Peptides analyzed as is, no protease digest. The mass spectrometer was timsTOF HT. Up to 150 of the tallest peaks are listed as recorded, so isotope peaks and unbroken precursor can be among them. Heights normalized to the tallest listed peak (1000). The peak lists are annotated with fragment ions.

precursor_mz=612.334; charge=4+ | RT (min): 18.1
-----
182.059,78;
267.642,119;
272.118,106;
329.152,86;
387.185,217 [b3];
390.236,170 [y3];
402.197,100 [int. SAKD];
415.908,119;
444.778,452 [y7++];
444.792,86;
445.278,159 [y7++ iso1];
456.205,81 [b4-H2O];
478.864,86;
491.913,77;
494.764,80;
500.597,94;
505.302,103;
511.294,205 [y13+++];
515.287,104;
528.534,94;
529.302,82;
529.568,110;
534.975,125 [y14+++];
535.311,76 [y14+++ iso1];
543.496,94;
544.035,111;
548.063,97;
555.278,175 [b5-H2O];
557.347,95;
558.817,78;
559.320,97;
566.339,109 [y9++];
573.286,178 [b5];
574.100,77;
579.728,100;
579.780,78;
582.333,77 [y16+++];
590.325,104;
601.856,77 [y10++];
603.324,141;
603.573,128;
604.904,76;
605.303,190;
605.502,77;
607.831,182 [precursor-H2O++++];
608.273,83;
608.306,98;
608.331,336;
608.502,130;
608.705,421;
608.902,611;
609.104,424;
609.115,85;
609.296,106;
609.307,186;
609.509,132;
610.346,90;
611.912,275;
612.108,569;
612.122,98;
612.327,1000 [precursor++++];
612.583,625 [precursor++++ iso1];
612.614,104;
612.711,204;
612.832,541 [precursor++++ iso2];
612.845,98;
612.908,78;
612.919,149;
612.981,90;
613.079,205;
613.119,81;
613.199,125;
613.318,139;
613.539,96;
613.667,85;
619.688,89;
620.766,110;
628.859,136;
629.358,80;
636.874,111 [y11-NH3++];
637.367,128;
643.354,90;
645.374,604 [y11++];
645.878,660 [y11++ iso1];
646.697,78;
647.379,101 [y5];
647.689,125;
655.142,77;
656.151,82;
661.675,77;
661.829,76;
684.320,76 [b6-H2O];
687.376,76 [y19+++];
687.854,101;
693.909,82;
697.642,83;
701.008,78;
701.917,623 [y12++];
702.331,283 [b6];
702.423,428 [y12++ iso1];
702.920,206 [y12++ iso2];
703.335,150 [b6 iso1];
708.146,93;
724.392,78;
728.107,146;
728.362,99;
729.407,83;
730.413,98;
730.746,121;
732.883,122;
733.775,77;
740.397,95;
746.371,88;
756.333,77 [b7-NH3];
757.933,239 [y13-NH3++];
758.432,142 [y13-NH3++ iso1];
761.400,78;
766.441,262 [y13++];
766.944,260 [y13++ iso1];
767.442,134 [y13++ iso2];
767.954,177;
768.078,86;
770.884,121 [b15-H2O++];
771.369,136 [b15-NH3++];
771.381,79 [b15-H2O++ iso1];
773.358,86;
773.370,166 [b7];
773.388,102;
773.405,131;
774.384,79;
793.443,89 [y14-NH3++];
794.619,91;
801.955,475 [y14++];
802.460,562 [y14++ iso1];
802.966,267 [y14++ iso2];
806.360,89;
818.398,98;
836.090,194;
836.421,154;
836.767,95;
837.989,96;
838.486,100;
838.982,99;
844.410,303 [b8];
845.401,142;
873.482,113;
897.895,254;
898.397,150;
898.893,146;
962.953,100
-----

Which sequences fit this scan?
#1 [Acetyl]-SEKSVEAAAELSAKDLKEKKDK | near certain, 99%

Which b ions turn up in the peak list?
b3, b5, b6, b7 and b8.

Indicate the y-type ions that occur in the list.
y3, y5, y7, y9, y10, y11, y12, y13, y14, y16 and y19.